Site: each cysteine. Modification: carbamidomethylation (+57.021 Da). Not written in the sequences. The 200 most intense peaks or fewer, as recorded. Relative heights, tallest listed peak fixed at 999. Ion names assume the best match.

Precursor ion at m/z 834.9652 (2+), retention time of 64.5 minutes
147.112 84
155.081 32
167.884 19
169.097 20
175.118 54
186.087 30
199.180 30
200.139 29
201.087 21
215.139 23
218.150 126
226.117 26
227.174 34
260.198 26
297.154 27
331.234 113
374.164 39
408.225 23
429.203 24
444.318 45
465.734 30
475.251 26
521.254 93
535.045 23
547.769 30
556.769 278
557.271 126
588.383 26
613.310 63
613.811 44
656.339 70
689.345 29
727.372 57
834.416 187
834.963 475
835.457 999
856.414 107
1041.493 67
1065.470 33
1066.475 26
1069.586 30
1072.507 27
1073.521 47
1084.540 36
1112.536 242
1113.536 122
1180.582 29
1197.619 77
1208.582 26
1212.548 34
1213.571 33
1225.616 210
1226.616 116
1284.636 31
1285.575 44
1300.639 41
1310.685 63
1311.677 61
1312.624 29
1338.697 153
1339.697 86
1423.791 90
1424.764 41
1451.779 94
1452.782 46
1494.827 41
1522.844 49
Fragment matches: 147.112 y1 +K, 218.150 y2 +A, 331.234 y3 +L, 444.318 y4 +L, 656.339 b5, 727.372 b6 +A, 856.414 b7 +E, 1041.493 b9 +GQ, 521.254 b9²⁺, 1112.536 b10 +A, 556.769 b10²⁺, 1225.616 b11 +L, 613.310 b11²⁺, 1338.697 b12 +L, 1451.779 b13 +L, 200.139 y2-H2O, 1494.827 y14-H2O, 547.769 b10-H2O²⁺, 1208.582 b11-NH3, 1084.540 a10, 1197.619 a11, 1423.791 a13, 834.963 prec²⁺, 186.087 internal GQ, 199.180 internal LL-CO, 201.087 internal EA, 227.174 internal LL, 557.271 b10²⁺ isotope, 613.811 b11²⁺ isotope, 1113.536 b10 isotope, 1226.616 b11 isotope, 1339.697 b12 isotope, 1452.782 b13 isotope
Best candidate: REQLEAEGQALLLAK, probability 99%
Chemical formula: C72H125N21O24
Calculated mass: 1667.9206 Da
Bonds covered: 9 of 14
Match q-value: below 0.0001
Organism: Homo sapiens
Measured neutral mass: 1667.916 Da

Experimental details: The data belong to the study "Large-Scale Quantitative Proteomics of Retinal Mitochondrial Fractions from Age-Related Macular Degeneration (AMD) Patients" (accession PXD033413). Source organism: Homo sapiens. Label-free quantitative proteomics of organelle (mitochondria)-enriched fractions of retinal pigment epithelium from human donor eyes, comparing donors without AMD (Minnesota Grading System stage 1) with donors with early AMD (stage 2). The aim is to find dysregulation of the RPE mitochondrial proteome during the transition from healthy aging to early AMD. Conditions of this sample: material: retinal pigment epithelium, organelle-enriched fraction; clinical group: early AMD (Minnesota Grading System stage 2). Enzyme used for proteolysis: trypsin. The spectra were recorded on Orbitrap Fusion Lumos.